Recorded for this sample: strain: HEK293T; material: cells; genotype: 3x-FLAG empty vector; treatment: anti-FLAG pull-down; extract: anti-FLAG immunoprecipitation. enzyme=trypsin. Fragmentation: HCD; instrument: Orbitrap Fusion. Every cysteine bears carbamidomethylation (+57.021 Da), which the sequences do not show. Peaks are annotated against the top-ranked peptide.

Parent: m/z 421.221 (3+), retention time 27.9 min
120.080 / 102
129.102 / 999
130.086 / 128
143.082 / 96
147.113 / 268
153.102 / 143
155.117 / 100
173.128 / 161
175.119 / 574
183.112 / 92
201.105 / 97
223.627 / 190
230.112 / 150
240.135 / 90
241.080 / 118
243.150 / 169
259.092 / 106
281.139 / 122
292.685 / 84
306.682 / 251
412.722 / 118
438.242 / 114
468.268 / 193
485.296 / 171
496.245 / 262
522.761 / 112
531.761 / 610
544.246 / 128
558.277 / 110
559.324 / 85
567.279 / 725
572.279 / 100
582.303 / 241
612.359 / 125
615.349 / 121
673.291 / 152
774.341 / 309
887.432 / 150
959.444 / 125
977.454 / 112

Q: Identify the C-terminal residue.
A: Arginine, symbol R.

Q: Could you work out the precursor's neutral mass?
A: M = (m/z − 1.00728) × 3 = 1260.641 Da.

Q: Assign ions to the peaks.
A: y1 +R 175.119, y3²⁺ +RD 223.627, y4²⁺ +D 281.139, y8²⁺ 496.245, y9²⁺ +A 531.761, y10²⁺ +A 567.279, y4-NH3 544.246, y5-NH3 673.291, y6-NH3 774.341, y7-NH3 887.432, y9-H2O²⁺ 522.761, y10-H2O²⁺ 558.277, b2-NH3 183.112, AA internal 143.082, AAS internal 230.112

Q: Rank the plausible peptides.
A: KAASLTEDRDR
Certainty: 99%

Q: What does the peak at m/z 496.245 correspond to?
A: Ion: y8²⁺. m/z: 496.245. Corresponds to the last 8 residues (SLTEDRDR), charge 2+.

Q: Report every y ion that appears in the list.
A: y1, y3, y4, y8, y9 and y10.

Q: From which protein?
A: Eukaryotic translation initiation factor 4 gamma 1 (EIF4G1, Q04637), residues 1206 to 1216.

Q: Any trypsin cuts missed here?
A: Count: 2. Location: after K1 and R9.